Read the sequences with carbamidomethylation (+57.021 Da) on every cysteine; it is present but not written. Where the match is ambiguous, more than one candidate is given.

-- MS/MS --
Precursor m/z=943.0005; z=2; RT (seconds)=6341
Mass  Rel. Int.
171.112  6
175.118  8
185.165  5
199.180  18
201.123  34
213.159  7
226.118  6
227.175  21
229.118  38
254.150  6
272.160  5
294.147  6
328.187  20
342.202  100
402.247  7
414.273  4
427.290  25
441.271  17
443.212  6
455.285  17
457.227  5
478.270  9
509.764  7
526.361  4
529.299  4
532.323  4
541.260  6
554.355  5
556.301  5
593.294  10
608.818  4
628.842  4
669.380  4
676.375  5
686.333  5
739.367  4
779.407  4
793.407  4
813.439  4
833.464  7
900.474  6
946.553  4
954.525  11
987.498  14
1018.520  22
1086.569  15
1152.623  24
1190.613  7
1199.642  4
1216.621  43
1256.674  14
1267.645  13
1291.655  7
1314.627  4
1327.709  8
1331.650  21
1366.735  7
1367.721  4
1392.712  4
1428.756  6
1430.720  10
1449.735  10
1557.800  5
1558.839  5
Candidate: DLVETAGIVSSHGSPLFR
Certainty: 0.90
Competing matches: none close
Modified residues: none | Explained intensity: 28% | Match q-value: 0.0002 | From protein: Amidase family protein (SPO2583, Q5LQB0) | Order not fixed by the main ion series: D1-L2, G13-S14, P15-F17
Peaks accounted for:
m/z 175.118: y1
m/z 201.123: a2
m/z 229.118: b2
m/z 328.187: b3
m/z 457.227: b4
m/z 532.323: y4
m/z 628.842: y12²⁺
m/z 676.375: y6
m/z 686.333: b7
m/z 779.407: y15²⁺
m/z 813.439: y7
m/z 900.474: y8
m/z 987.498: y9
m/z 1086.569: y10
m/z 1199.642: y11
m/z 1256.674: y12
m/z 1327.709: y13
m/z 1428.756: y14
m/z 1557.800: y15
Probably co-isolated: LLDIVDPTPQTVDALM(ox)K, charge 2, m/z 943.00; its peaks: b2 227.175, y2 294.147, b3 342.202, b4 455.285, y4 478.270, b5 554.355, y5 593.294, b6 669.380, y7 793.407, y9 1018.520, y11 1216.621, y12 1331.650, y13 1430.720

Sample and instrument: Species in the dataset: Alteromonas macleodii and Ruegeria pomeroyi DSS-3. Conditions of this sample: strain: DSS-3; material: cells; medium: acetate. The digest was prepared with trypsin. Acquisition instrument: Orbitrap Fusion.